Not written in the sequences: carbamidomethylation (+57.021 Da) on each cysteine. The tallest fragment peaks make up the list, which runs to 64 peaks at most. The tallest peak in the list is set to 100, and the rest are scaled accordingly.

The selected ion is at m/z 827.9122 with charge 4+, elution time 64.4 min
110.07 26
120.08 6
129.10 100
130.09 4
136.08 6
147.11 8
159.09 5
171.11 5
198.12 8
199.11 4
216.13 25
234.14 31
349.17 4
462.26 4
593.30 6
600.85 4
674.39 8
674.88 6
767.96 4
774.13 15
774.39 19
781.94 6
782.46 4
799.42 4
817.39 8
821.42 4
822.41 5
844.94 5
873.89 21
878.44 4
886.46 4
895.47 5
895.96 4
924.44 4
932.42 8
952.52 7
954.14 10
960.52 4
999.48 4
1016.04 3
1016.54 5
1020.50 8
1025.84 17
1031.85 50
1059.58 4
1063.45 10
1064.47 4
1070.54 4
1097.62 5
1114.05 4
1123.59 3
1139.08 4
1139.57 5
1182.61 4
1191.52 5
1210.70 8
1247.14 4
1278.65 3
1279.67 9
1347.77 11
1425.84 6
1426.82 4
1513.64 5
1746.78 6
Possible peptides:
1. SKPLLFRPIMELHPEDTLQMDSHMLDSK | 0.90
Modifications: none
Formula: C145H234N38O44S3
Intensity explained: 69%
From protein: Leucine carboxyl methyltransferase 1 (Lcmt1, A2RTH5)
Species: Mus musculus
Precursor neutral mass: 3307.620 Da
What each peak is: immonium H = 110.07; immonium F = 120.08; y1-H2O = 129.10; y1-NH3 = 130.09; y1 = 147.11; b2-H2O = 198.12; b2-NH3 = 199.11; b2 = 216.13; y2 = 234.14; y3 = 349.17; y4 = 462.26; y5 = 593.30; y26++++ = 774.13; y26++++ isotope = 774.39; b13++ = 781.94; y7 = 817.39; y15++ = 873.89; y8 = 932.42; b16++ = 952.52; y25+++ = 999.48; b26+++ = 1025.84; y26+++ = 1031.85; b18++ = 1059.58; y9 = 1063.45; b19++ = 1123.59; y10 = 1191.52; b12 = 1425.84; y15 = 1746.78

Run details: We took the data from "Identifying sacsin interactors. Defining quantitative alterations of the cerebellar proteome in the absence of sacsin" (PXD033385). Species in the dataset: Homo sapiens and Mus musculus. Sample details: strain: C57BL/6; material: cerebellum; genotype: wild type; extract: whole tissue lysate (8 M urea); method: Orbitrap Exploris 480. The protein sample was treated with trypsin for digestion. Fragmentation technique: HCD.